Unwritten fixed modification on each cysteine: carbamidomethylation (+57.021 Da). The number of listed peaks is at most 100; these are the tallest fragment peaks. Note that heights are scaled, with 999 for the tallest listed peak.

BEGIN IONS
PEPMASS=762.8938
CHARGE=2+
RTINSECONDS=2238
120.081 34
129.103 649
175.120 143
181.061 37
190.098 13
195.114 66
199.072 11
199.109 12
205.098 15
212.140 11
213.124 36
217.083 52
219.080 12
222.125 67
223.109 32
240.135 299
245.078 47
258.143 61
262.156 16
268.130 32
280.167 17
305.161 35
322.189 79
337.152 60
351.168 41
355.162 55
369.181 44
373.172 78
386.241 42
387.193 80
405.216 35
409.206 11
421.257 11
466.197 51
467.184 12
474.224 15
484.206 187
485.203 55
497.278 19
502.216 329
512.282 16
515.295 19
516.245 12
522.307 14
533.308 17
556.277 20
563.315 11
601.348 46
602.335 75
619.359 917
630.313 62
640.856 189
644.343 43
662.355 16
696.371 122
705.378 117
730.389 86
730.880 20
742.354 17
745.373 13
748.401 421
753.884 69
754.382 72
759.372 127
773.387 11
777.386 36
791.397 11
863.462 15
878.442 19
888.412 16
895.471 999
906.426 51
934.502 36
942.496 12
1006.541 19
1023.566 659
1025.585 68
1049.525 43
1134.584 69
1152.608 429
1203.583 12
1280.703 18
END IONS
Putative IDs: {"DEKEKFEPTVFR": "confident"}
Modifications: none
Theoretical neutral mass: 1523.7620 Da
Precursor error: +7.2 ppm
Share of listed intensity explained: 73%
Cleavages seen: 11 of 11
Protein: eIF5-mimic protein 1 (BZW2, Q9Y6E2)
Position in protein: 20-31
Protein's organism: Homo sapiens
Assigned peaks: 120.081 [imm(F)]; 175.120 [y1]; 199.109 [int PT]; 217.083 [a2]; 245.078 [b2]; 305.161 [y2-17]; 322.189 [y2]; 355.162 [b3-18]; 373.172 [b3]; 386.241 [int KEK]; 405.216 [int EKF]; 421.257 [y3]; 474.224 [a4]; 484.206 [b4-18]; 502.216 [b4]; 512.282 [y8^2+]; 522.307 [y4]; 533.308 [int KEKF]; 601.348 [y5-18]; 602.335 [y5-17]; 619.359 [y5]; 630.313 [b5]; 640.856 [y10^2+]; 696.371 [y11-18^2+]; 705.378 [y11^2+]; 730.389 [y6-18]; 748.401 [y6]; 753.884 [precursor-18^2+]; 754.382 [precursor-17^2+]; 759.372 [b6-18]; 777.386 [b6]; 878.442 [y7-17]; 888.412 [b7-18]; 895.471 [y7]; 906.426 [b7]; 1006.541 [y8-17]; 1023.566 [y8]; 1152.608 [y9]; 1203.583 [b10]; 1280.703 [y10]
Probable co-eluting peptide: M[Oxidation]AEKDANSVTSSLR/2 at m/z 762.87, with 219.080 [b2]; 563.315 [y5]; 863.462 [y8]; 934.502 [y9]; 1049.525 [y10]

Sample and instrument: Source species: Homo sapiens. Peptides were generated by digestion with trypsin. Fragmentation was done with HCD.